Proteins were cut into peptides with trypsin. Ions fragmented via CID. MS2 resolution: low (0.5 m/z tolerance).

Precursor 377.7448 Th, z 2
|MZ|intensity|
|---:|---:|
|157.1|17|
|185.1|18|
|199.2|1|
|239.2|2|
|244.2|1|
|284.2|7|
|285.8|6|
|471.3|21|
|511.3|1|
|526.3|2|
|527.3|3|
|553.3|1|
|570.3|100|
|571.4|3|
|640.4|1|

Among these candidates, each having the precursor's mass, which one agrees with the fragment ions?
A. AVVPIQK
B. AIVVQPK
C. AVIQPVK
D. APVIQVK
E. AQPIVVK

Option B: AIVVQPK.

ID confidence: 0.85
Also possible: ALVVQPK 0.10
Explained peaks (best match): a2 157.1 | b2 185.1 | y2 244.2 | b3 284.2 | y5++ 285.8 | y4 471.3 | b5 511.3 | y5 570.3 | y5 iso1 571.4